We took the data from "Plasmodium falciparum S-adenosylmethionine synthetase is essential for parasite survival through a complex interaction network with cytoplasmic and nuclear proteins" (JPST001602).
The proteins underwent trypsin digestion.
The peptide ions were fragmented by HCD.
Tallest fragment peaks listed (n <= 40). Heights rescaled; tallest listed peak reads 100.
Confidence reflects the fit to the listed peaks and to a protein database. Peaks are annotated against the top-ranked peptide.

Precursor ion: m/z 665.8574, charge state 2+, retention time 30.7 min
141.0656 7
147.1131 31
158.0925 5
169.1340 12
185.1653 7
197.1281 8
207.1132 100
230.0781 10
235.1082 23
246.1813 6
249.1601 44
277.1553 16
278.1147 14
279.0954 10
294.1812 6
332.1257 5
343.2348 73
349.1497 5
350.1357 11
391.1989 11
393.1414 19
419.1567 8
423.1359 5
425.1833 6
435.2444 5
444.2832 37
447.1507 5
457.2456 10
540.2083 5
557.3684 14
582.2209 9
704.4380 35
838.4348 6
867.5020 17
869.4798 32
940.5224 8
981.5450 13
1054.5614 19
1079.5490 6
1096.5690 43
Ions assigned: y(1) at 147.1131; y(2) at 294.1812; y(3) at 457.2456; y(7) at 869.4798; y(7) 2+ at 435.2444; y(8) at 940.5224; y(9) at 1054.5614; b(2) at 277.1553; b(3) at 391.1989; a(2) at 249.1601; int. YNA at 349.1497
Matches:
1. LYNAPTTIYFK (99%)
Mods: none
Formula: C65H95N13O17
Mass error: +2.5 ppm
Intensity explained: 27%
Bond coverage: 6 of 10
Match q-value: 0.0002
Neutral mass: 1329.700 Da
Another precursor seems to contribute: AYDNYFITPVK (2+), giving b(2) at 235.1082; y(2) at 246.1813; y(3) at 343.2348; b(3) at 350.1357; y(4) at 444.2832; y(5) at 557.3684; y(6) at 704.4380; y(7) at 867.5020; y(8) at 981.5450; y(9) at 1096.5690